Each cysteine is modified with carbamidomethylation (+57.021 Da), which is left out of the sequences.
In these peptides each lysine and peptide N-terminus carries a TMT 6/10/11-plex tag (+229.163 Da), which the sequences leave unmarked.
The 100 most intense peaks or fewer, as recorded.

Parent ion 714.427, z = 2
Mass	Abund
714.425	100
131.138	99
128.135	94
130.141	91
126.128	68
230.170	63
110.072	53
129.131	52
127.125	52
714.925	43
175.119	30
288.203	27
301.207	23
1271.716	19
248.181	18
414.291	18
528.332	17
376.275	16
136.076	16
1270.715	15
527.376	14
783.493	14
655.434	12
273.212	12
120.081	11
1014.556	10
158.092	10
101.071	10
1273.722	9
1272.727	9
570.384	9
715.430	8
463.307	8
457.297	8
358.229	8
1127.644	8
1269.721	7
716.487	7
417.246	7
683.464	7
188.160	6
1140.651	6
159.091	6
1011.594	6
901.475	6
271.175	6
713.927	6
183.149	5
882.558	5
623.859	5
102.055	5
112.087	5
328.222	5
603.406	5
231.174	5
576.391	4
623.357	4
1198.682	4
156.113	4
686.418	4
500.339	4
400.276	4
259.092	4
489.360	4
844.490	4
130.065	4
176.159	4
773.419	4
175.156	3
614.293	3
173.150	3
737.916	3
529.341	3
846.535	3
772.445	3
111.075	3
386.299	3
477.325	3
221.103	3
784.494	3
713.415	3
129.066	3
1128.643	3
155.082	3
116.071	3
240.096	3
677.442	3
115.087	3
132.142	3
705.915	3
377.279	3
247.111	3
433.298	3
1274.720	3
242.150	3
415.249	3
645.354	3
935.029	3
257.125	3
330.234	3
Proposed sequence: ALLQQVEELR [99%]
Modified residues: only the fixed ones
Molecular formula: C60[13C]4H111N16[15N]O19
Calculated mass: 1426.8347 Da
Bond coverage: 9 of 9
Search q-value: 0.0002
Protein: Apolipoprotein A-IV (APOA4, E2RE76)
Species: Canis lupus
Neutral mass: 1426.839 Da
Order not fixed by the main ion series: none
Annotation: Imm-Q (101.071) | Imm-E (102.055) | Imm-R-NH3 (112.087) | reporter ion (126.128) | reporter ion (127.125) | reporter ion (128.135) | reporter ion (129.131) | reporter ion (130.141) | reporter ion (131.138) | reporter ion iso1 (132.142) | y1-NH3+ (158.092) | y1+ (175.119) | cleaved tag (230.170) | cleaved tag iso1 (231.174) | y2-NH3+ (271.175) | a1+ (273.212) | y2+ (288.203) | b1+ (301.207) | a2+ (386.299) | b2+ (414.291) | y3+ (417.246) | b3+ (527.376) | y5+ (645.354) | b4+ (655.434) | precursor-NH3++ (705.915) | precursor++ (714.425) | precursor++ iso1 (714.925) | precursor++ iso2 (715.430) | y6+ (773.419) | b5+ (783.493) | b5+ iso1 (784.494) | b6+ (882.558) | y7+ (901.475) | y8+ (1014.556) | y9+ (1127.644) | y9+ iso1 (1128.643) | b8+ (1140.651)

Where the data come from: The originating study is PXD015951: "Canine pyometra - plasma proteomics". Sample organism: Canis lupus familiaris. Conditions of this sample: material: blood plasma. Digestion protease: trypsin. Source instrument: Q Exactive Plus.